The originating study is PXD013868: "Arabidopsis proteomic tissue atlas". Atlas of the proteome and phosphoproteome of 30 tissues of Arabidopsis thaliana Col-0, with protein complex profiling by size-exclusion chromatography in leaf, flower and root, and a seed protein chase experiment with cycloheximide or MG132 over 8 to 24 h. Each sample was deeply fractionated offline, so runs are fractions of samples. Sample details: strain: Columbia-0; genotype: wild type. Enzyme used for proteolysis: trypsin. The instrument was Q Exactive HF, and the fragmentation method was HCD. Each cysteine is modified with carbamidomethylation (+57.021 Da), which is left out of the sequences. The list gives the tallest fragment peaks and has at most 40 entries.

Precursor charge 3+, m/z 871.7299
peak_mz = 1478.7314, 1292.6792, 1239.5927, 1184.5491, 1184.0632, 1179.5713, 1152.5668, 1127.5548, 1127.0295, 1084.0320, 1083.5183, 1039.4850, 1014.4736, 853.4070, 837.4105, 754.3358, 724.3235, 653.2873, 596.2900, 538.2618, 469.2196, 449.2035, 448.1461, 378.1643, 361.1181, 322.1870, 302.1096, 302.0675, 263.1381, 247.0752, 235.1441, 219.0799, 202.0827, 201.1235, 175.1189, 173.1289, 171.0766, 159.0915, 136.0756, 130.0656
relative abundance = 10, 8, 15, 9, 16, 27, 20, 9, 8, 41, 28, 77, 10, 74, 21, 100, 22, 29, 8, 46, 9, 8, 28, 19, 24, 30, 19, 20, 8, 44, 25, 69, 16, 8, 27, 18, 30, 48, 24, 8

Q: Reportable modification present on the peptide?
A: Yes. Mods: oxidation on M11.

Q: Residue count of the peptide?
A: Peptide length = 22 residues.

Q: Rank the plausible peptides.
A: DMNSPAYHPTM(ox)ISLWVTDSFER
Confidence: 99%

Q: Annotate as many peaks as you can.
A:
136.0756: Imm-Y
159.0915: Imm-W
173.1289: internal IS-CO
175.1189: y1+
201.1235: internal IS
202.0827: internal NS
219.0799: a2+
247.0752: b2+
361.1181: b3+
448.1461: b4+
469.2196: internal PAYH
538.2618: y4+
653.2873: y5+
754.3358: y6+
853.4070: y7+
1039.4850: y8+
1083.5183: y18++
1127.0295: y19++
1152.5668: y9+
1184.0632: y20++
1239.5927: y10+
Probably mixed in: YVDALNNLIEGTDFR, 2+, precursor 870.44. Ions: b2+ 263.1381, y2+ 322.1870, b3+ 378.1643, b4+ 449.2035, y6+ 724.3235, y7+ 837.4105